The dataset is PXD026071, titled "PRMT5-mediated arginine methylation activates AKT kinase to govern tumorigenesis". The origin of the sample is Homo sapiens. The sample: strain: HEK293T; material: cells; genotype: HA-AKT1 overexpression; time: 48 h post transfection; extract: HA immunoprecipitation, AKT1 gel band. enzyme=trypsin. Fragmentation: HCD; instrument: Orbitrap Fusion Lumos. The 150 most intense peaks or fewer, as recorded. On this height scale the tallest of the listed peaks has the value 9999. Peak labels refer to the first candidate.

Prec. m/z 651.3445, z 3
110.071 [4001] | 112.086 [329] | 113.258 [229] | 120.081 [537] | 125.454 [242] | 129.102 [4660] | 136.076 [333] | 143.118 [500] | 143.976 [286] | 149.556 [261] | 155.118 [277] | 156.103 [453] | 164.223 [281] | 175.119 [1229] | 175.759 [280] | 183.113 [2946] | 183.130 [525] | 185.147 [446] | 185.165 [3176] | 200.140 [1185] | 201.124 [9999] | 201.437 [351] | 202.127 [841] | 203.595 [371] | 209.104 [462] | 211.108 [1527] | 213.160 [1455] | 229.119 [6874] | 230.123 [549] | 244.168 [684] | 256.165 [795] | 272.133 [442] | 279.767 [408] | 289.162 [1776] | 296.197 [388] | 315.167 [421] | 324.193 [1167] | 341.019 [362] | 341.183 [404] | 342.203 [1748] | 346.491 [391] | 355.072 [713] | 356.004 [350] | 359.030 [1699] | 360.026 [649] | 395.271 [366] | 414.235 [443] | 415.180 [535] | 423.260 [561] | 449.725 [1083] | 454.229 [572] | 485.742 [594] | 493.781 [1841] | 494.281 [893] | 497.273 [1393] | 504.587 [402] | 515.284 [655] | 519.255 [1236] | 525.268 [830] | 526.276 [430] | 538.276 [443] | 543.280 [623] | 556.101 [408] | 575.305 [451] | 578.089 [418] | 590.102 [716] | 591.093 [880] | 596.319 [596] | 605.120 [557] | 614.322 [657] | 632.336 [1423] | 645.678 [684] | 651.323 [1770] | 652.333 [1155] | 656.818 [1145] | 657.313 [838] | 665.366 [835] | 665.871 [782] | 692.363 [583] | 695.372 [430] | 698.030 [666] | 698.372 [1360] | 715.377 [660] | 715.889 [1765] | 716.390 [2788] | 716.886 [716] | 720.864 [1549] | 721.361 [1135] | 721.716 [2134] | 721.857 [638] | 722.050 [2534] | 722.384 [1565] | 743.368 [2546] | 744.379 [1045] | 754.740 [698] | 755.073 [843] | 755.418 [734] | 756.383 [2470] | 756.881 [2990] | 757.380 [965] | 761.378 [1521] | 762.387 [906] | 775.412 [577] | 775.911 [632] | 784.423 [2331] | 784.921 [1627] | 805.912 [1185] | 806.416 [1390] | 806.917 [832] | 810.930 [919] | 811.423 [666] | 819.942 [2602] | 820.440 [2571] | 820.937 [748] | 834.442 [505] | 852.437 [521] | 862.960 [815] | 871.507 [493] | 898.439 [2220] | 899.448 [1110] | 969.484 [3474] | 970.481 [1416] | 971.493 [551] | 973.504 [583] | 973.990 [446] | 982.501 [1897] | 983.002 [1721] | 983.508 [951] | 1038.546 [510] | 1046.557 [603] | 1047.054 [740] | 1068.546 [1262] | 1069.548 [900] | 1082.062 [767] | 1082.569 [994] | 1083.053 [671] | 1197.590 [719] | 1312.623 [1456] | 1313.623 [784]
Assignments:
  201.124 a2
  229.119 b2
  110.071 Imm-H
  969.484 y8
  185.165 VI-CO internal
  756.881 y13²⁺ iso1
  743.368 y6-H2O
  756.383 y13²⁺
  898.439 y7
  289.162 y2
  342.203 b3
  720.864 y12²⁺
  211.108 b2-H2O
  761.378 y6
  1312.623 y11
  213.160 VI internal
  632.336 y5
  970.481 y8 iso1
  806.416 y14²⁺ iso1
  1068.546 y9
  519.255 y4
  175.119 y1
  805.912 y14²⁺
  200.140 AK internal
  324.193 b3-H2O
  656.818 y11²⁺
  721.361 y12²⁺ iso1
  899.448 y7 iso1
  449.725 y7²⁺
  757.380 y13²⁺ iso2
  762.387 y6 iso1
  1069.548 y9 iso1
  202.127 a2 iso1
  806.917 y14²⁺ iso2
  1313.623 y11 iso1
  755.418 b7
  1197.590 y10
  645.678 precursor-NH3³⁺
  614.322 y5-H2O
  721.857 y12²⁺ iso2
  596.319 b11²⁺
  423.260 b4-H2O
  971.493 y8 iso2
  230.123 b2 iso1
  415.180 DEVA internal
  209.104 AH internal
  575.305 y15³⁺
  414.235 VAKD internal
  272.133 y2-NH3
  315.167 AKD internal
  112.086 Imm-R-NH3
Proposed peptide: EVIVAKDEVAHT[+27.9949]LTENR
ID confidence: 0.90
Modified residues: formylation on T12
Theoretical neutral mass: 1951.0011 Da
Share of listed intensity explained: 50%
Protein: RAC-alpha serine/threonine-protein kinase (AKT1, P31749)
Species: Homo sapiens